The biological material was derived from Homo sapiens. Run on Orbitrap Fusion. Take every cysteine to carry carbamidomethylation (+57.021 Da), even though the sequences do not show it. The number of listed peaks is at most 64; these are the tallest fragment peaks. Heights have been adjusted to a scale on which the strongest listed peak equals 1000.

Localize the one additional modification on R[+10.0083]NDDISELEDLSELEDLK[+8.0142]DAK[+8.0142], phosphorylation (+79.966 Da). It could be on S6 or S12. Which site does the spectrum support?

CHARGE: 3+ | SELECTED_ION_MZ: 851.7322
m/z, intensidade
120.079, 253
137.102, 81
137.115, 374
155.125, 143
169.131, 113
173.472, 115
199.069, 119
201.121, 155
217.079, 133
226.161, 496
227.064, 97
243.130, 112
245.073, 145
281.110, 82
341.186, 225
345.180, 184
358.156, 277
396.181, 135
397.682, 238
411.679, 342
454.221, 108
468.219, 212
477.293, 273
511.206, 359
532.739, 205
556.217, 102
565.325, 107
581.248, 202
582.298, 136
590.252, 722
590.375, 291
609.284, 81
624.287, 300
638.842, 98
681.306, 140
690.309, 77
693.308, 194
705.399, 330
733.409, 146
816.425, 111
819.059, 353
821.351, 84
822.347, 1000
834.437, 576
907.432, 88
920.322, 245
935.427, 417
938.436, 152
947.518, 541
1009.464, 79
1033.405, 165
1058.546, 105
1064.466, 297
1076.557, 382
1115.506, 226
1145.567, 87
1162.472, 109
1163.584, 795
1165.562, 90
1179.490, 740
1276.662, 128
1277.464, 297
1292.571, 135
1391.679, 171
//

Localization to S6 is in line with b7 at 920.322, y10 at 1163.584 and b10 at 1277.464; localization to S12 is not. Site = S6; peptide = R[+10.0083]NDDIS[+79.9663]ELEDLSELEDLK[+8.0142]DAK[+8.0142].

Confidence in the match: 0.99
Fragment annotation: 137.115 is y1-H2O, 155.125 is y1, 199.069 is int. SE-H2O, 201.121 is int. LS, 217.079 is int. SE, 226.161 is y2, 227.064 is int. ED-H2O, 243.130 is int. EL, 245.073 is int. ED, 341.186 is y3, 358.156 is int. LED, 396.181 is b3, 411.679 is b7-H3PO4(2+), 468.219 is b8-H3PO4(2+), 477.293 is y4, 511.206 is b4, 532.739 is b9-H3PO4(2+), 582.298 is y10(2+), 590.252 is b10-H3PO4(2+), 590.375 is y5, 624.287 is b5, 638.842 is y11(2+), 690.309 is b12-H3PO4(2+), 693.308 is b6-H3PO4, 705.399 is y6, 816.425 is y7-H2O, 819.059 is parent-H3PO4(3+), 822.347 is b7-H3PO4, 834.437 is y7, 920.322 is b7, 935.427 is b8-H3PO4, 947.518 is y8, 1033.405 is b8, 1058.546 is y9-H2O, 1064.466 is b9-H3PO4, 1076.557 is y9, 1115.506 is b19-H3PO4(2+), 1145.567 is y10-H2O, 1163.584 is y10, 1179.490 is b10-H3PO4, 1276.662 is y11, 1277.464 is b10, 1292.571 is b11-H3PO4, 1391.679 is y12